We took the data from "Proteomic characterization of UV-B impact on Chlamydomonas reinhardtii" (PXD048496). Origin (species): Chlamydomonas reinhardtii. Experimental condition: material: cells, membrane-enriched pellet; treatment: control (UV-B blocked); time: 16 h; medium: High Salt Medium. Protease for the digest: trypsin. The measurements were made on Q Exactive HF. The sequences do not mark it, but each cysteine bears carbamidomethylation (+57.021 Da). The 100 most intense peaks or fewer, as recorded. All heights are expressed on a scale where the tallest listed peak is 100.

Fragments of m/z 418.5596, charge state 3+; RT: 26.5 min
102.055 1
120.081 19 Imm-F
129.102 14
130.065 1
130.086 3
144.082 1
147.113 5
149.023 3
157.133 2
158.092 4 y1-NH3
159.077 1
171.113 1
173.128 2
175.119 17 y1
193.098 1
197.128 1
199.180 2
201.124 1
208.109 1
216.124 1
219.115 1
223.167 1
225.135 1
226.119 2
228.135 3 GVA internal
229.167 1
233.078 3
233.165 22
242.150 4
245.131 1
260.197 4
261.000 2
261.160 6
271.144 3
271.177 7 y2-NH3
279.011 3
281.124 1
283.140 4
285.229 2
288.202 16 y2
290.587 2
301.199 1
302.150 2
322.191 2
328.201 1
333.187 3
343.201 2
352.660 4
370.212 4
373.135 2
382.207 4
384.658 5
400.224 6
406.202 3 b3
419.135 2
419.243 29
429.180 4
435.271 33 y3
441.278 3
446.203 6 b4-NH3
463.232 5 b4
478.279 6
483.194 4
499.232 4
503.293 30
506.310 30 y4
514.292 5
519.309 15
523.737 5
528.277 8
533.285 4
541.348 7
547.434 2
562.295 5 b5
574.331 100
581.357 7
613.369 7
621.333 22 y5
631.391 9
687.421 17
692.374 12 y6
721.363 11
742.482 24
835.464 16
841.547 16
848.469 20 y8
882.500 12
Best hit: NYKGVADAFIR (99%)
Monoisotopic mass: 1252.6564 Da
Share of listed intensity explained: 29%
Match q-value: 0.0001
Protein: Mitochondrial substrate carrier protein (CHLRE_16g672650v5, A0A2K3CVN0)
Precursor neutral mass: 1252.657 Da
Order not fixed by the main ion series: N1-K3